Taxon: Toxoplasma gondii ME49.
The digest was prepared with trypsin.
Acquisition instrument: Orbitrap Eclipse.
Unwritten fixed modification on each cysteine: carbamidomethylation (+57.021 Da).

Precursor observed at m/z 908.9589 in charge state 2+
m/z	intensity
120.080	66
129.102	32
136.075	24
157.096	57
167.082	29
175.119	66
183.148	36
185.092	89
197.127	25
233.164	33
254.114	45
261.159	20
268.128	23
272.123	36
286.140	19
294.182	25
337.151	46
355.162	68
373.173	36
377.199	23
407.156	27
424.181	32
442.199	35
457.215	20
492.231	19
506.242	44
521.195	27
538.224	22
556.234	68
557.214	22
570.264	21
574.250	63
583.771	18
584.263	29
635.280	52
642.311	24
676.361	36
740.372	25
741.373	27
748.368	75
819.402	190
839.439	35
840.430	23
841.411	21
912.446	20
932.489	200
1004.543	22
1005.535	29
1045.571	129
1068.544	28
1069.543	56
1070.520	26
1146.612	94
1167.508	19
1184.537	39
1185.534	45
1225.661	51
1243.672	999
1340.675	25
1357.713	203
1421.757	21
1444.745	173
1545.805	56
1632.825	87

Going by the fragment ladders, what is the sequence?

With a charge of 2+, the precursor at m/z 908.9589 amounts to 1815.903 Da as a neutral molecule.

The y series goes from the C-terminus, and its starting value is water plus a proton (19.018):
y1 175.119: +156.101 = R
y3 377.199: +202.080 = a mass that would fit A + M, or T + T
y4 506.242: +129.043 = E
y5 635.280: +129.038 = E
y6 748.368: +113.088 = L/I
y7 819.402: +71.034 = A
y8 932.489: +113.087 = L/I
y9 1045.571: +113.082 = L/I
y10 1146.612: +101.041 = T
y11 1243.672: +97.060 = P
y12 1357.713: +114.041 = N
y13 1444.745: +87.032 = S
y14 1545.805: +101.060 = T
y15 1632.825: +87.020 = S
Difference between MH+ and the last y ion: 184.09 = a mass that would fit P + S

b ions, from the N-terminus, starting at a proton (1.007):
b2 185.092: +184.085 = a mass that would fit P + S
b3 272.123: +87.031 = S
b4 373.173: +101.050 = T
b6 574.250: +201.077 = a mass that would fit N + S
b ion 1069.543: +495.293 = a stretch of undetermined residues

So far the sequence reads [184.085]STSNPTLLALEE[202.080]R, with masses in place of the unread parts. Read L as L or I.

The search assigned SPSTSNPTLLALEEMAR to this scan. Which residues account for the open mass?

184.085 = SP (calculated 184.085)
202.080 = MA (calculated 202.078)
Whole peptide: calculated 1815.904 Da, measured 1815.903.

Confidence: secure, 99%
Peak labels: [(1243.67, "y_11+"), (1357.71, "y_12+"), (932.49, "y_8+"), (819.40, "y_7+"), (1444.75, "y_13+"), (1045.57, "y_9+"), (1146.61, "y_10+"), (185.09, "b_2+"), (1632.83, "y_15+"), (748.37, "y_6+"), (355.16, "b_4-H2O+"), (556.23, "b_6-H2O+"), (175.12, "y_1+"), (574.25, "b_6+"), (157.10, "a_2+"), (1545.81, "y_14+"), (1069.54, "b_11+"), (635.28, "y_5+"), (1225.66, "y_11-H2O+"), (254.11, "b_3-H2O+"), (506.24, "y_4+"), (373.17, "b_4+"), (272.12, "b_3+"), (442.20, "b_5-H2O+"), (167.08, "b_2-H2O+"), (584.26, "int(PSTSNP)"), (1340.68, "y_12-NH3+"), (268.13, "int(PST-H2O)"), (377.20, "y_3+"), (557.21, "b_6-NH3+"), (286.14, "int(PST)")]